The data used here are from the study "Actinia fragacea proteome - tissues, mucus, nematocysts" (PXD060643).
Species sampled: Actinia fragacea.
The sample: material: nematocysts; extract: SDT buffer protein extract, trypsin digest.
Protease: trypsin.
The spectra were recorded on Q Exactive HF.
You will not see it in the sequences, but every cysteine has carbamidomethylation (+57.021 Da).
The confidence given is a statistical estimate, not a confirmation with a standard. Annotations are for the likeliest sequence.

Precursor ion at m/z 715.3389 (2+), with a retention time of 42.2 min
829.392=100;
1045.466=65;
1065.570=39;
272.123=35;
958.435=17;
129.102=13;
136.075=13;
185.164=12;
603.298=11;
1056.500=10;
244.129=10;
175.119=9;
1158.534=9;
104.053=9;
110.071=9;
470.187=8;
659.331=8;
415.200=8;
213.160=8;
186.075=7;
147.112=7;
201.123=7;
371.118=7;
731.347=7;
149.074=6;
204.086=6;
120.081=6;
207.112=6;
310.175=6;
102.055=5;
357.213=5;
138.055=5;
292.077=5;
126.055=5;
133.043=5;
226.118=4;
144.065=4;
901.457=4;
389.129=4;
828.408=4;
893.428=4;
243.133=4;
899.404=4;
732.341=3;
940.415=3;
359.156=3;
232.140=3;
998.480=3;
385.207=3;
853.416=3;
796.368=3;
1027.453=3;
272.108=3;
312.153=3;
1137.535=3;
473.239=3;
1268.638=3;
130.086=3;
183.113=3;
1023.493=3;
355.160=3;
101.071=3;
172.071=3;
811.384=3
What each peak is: y1+ +R 175.119 | y2+ +G 232.140 | y6+ 603.298 | y7+ +E 732.341 | y8+ +P 829.392 | y8++ 415.200 | y9+ +E 958.435 | y10+ +S 1045.466 | b3+ +GDV 272.123 | b4+ +I 385.207 | y8-H2O+ 811.384 | y10-H2O+ 1027.453 | a3+ 244.129 | a4+ 357.213 | internal-IS-H2O 183.113 | internal-VI-CO 185.164 | internal-IS 201.123 | internal-VI 213.160 | immonium E 102.055
Likeliest peptide: GDVISEPEGGWAGR - secure, 99%
Mods: none
Molecular formula: C61H92N18O22
Calculated mass: 1428.6634 Da
Explained intensity: 53%
Bonds covered: 8 of 13
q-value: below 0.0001
Neutral mass: 1428.663 Da